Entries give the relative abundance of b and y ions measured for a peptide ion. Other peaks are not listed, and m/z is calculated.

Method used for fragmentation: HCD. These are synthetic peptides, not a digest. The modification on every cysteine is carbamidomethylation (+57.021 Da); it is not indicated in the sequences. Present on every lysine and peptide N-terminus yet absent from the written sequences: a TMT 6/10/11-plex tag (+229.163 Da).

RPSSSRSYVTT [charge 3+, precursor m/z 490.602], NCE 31
120.066 = 100 y1 | 193.639 = 41 b1^2 | 221.113 = 76 y2 | 450.764 = 18 b6^2 |
575.812 = 41 b8^2 | 625.346 = 56 b9^2 | 675.870 = 47 b10^2 | 1084.527 = 26 y10

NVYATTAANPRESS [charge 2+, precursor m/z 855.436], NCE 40
106.050 = 1 y1 | 193.082 = 1 y2 | 344.213 = 100 b1 | 443.282 = 55 b2 |
478.226 = 2 y4 | 575.278 = 28 y5 | 606.345 = 34 b3 | 677.382 = 22 b4 |
689.321 = 5 y6 | 694.878 = 4 b11^2 | 759.399 = 2 b12^2 | 760.358 = 6 y7 |
778.430 = 13 b5 | 802.915 = 2 b13^2 | 831.396 = 8 y8 | 879.477 = 11 b6 |
950.514 = 8 b7 | 1021.552 = 11 b8 | 1033.491 = 10 y10 | 1104.528 = 14 y11 |
1135.594 = 6 b9 | 1267.591 = 17 y12 | 1366.660 = 6 y13

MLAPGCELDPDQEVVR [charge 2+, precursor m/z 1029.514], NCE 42
175.119 = 34 y1 | 274.187 = 5 y2 | 361.211 = 100 b1 | 373.256 = 14 y3 |
474.295 = 64 b2 | 502.298 = 3 y4 | 545.332 = 34 b3 | 630.357 = 50 y5 |
699.406 = 2 b5 | 745.384 = 2 y6 | 842.437 = 65 y7 | 859.437 = 1 b6 |
988.479 = 3 b7 | 1216.590 = 2 b9 | 1513.695 = 1 y13

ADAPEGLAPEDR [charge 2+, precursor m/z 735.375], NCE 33
175.119 = 72 y1 | 290.146 = 36 y2 | 301.207 = 17 b1 | 416.234 = 100 b2 |
487.271 = 36 b3 | 516.241 = 18 y4 | 584.324 = 3 b4 | 587.278 = 9 y5 |
700.362 = 3 y6 | 713.367 = 23 b5 | 757.384 = 32 y7 | 770.388 = 19 b6 |
883.472 = 28 b7 | 886.427 = 4 y8 | 954.509 = 40 b8 | 983.479 = 34 y9 |
1054.516 = 63 y10 | 1169.543 = 14 y11 | 1180.605 = 11 b10 | 1295.632 = 22 b11

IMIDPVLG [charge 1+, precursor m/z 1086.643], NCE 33
343.254 = 23 b1 | 385.245 = 3 y4 | 474.295 = 37 b2 | 587.379 = 19 b3 |
702.406 = 100 b4 | 799.459 = 6 b5 | 898.527 = 11 b6 | 1011.611 = 5 b7

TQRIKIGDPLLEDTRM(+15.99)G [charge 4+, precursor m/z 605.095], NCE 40
308.192 = 1 b3^2 | 419.280 = 2 b7^3 | 457.622 = 100 b8^3 | 480.223 = 6 y4 |
489.973 = 6 b9^3 | 527.668 = 6 b10^3 | 565.362 = 2 b11^3 | 595.250 = 2 y5 |
608.377 = 7 b12^3 | 628.416 = 1 b7^2 | 646.719 = 5 b13^3 | 685.930 = 11 b8^2 |
724.293 = 3 y6 | 734.456 = 2 b9^2 | 790.998 = 3 b10^2 | 837.377 = 2 y7 |
1047.514 = 2 y9